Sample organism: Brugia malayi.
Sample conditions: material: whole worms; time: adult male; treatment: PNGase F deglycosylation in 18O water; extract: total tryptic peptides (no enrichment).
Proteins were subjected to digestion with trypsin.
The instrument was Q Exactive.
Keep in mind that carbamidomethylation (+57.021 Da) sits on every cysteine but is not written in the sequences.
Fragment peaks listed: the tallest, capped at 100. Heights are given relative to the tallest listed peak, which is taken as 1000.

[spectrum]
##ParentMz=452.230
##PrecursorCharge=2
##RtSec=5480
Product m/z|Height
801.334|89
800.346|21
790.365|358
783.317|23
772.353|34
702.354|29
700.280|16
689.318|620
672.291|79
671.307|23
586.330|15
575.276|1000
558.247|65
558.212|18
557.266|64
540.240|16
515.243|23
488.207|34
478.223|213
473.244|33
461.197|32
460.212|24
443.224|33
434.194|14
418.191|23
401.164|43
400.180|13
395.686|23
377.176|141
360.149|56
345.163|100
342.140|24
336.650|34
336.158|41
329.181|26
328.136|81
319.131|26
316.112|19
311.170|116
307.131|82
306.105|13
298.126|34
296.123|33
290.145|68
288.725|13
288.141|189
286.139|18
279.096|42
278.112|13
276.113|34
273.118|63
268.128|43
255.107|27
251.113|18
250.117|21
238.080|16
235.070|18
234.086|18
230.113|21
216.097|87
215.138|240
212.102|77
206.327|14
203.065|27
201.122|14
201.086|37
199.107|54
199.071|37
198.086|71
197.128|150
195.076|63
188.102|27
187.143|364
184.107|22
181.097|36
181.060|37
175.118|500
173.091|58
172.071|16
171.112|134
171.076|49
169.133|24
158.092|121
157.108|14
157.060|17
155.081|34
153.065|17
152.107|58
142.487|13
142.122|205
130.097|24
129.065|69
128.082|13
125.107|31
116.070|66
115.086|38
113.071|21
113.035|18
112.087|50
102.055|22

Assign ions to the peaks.
175.118 is y1 | 290.145 is y2 | 377.176 is y3 | 478.223 is y4 | 575.276 is y5 | 288.141 is y5 2+ | 689.318 is y6 | 345.163 is y6 2+ | 790.365 is y7 | 395.686 is y7 2+ | 215.138 is b2 | 329.181 is b3 | 157.108 is y1-H2O | 158.092 is y1-NH3 | 273.118 is y2-NH3 | 360.149 is y3-NH3 | 460.212 is y4-H2O | 461.197 is y4-NH3 | 557.266 is y5-H2O | 558.247 is y5-NH3 | 671.307 is y6-H2O | 672.291 is y6-NH3 | 336.158 is y6-H2O 2+ | 336.650 is y6-NH3 2+ | 772.353 is y7-H2O | 197.128 is b2-H2O | 311.170 is b3-H2O | 187.143 is a2 | 443.224 is prec-H2O 2+ | 171.112 is int PT-CO | 181.097 is int PT-H2O | 184.107 is int NP-CO | 188.102 is int TN-CO | 198.086 is int TN-H2O | 199.107 is int PT | 203.065 is int SD | 212.102 is int NP | 216.097 is int TN | 268.128 is int PTS-H2O | 286.139 is int PTS | 400.180 is int NPTS | 401.164 is int PTSD | 112.087 is immonium R-NH3

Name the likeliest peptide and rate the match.
ITNPTSDR
Confidence: very high, 99%
Runners-up: none

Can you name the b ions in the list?
b2 and b3.